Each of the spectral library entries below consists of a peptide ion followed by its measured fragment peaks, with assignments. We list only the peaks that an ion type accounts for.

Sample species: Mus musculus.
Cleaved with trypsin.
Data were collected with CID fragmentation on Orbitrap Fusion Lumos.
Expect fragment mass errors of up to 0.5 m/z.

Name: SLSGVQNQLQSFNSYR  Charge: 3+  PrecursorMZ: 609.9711
* 426.33 -> 223 <b5-H2O>
* 444.34 -> 298 <b5>
* 464.35 -> 688 <b9++>
* 528.56 -> 696 <b10++>
* 539.36 -> 741 <y4>
* 540.42 -> 240 <y4 iso1>
* 604.23 -> 999 <prec-H2O+++>
* 686.48 -> 404 <y5 or b7>
* 693.19 -> 783 <y11++>
* 742.73 -> 246 <y12++>
* 773.48 -> 830 <y6>
* 774.52 -> 412 <y6 iso1>
* 814.72 -> 956 <y14++>
* 901.59 -> 445 <y7>
* 902.59 -> 210 <y7 iso1>
Estimated probability: 0.99

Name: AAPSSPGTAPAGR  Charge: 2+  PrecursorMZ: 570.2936
* 396.26 -> 48 <b5-H2O>
* 400.33 -> 39 <y4>
* 414.32 -> 63 <b5>
* 471.33 -> 26 <y5>
* 499.48 -> 999 <y11++>
* 561.29 -> 389 <prec-H2O++>
* 726.50 -> 225 <y8>
* 727.52 -> 30 <y8 iso1>
* 740.52 -> 42 <b9>
* 813.52 -> 26 <y9>
Estimated probability: 0.99

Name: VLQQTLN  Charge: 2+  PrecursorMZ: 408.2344
* 133.10 -> 135 <y1>
* 246.19 -> 24 <y2>
* 341.30 -> 62 <b3>
* 347.27 -> 87 <y3>
* 399.65 -> 999 <prec-H2O++>
* 469.36 -> 82 <b4>
* 470.39 -> 34 <b4 iso1>
* 475.28 -> 46 <y4>
* 570.41 -> 28 <b5>
* 665.47 -> 25 <b6-H2O>
* 666.47 -> 35 <b6-NH3>
* 667.58 -> 18 <b6-NH3 iso1>
* 683.48 -> 357 <b6>
Estimated probability: 0.95

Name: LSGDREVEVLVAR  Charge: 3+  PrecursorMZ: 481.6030
* 201.18 -> 91 <b2>
* 246.22 -> 132 <y2>
* 279.30 -> 93 <y5++>
* 343.73 -> 51 <y6++>
* 345.26 -> 541 <y3>
* 370.35 -> 50 <b7-H2O++>
* 379.31 -> 95 <b7++>
* 434.93 -> 67 <b8-H2O++>
* 443.90 -> 429 <b8++>
* 458.41 -> 504 <y4>
* 459.48 -> 196 <y4 iso1>
* 475.79 -> 999 <prec-H2O+++>
* 493.43 -> 475 <b9++>
* 535.87 -> 147 <y9++>
* 550.03 -> 433 <b10++>
* 557.49 -> 266 <y5>
* 593.50 -> 132 <y10++>
* 599.45 -> 100 <b11++>
* 621.92 -> 722 <y11++>
* 665.55 -> 441 <y12++>
* 686.52 -> 153 <y6>
* 757.52 -> 92 <b7>
* 886.54 -> 138 <b8>
* 985.63 -> 100 <b9>
Estimated probability: 0.99